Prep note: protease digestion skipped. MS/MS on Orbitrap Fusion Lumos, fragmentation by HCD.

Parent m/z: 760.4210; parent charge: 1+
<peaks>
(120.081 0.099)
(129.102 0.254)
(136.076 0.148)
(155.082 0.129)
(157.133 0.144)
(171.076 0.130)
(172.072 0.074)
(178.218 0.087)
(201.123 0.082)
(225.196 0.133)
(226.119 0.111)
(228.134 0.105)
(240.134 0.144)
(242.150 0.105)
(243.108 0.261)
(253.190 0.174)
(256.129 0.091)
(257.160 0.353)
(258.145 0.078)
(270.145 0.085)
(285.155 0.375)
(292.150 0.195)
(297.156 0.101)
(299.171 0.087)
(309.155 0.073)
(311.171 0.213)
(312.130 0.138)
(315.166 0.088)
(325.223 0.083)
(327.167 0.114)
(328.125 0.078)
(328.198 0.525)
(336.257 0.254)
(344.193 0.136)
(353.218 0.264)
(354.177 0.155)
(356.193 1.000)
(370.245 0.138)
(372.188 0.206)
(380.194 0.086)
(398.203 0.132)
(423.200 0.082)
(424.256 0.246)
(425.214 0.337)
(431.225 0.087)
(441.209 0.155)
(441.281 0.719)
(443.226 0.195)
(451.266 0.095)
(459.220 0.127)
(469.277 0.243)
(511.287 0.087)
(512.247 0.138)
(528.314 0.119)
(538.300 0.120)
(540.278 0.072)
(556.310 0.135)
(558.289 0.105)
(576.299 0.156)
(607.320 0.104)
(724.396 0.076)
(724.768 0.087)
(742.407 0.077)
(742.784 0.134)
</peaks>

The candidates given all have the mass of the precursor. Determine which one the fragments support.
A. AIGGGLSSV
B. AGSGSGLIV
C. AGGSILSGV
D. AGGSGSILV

A.

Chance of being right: 0.99
Fragment assignments: 157.13: a2 | 172.07: int(GGG) | 228.13: int(IGG) | 240.13: int(GLS-H2O) | 242.15: b3 | 258.15: int(GLS) | 285.16: int(IGGG) | 292.15: y3 | 299.17: b4 | 315.17: int(GGLS) | 328.20: a5 | 356.19: b5 | 441.28: a6 | 451.27: b6-H2O | 469.28: b6 | 528.31: a7 | 538.30: b7-H2O | 556.31: b7 | 558.29: y7-H2O | 576.30: y7 | 742.41: parent-H2O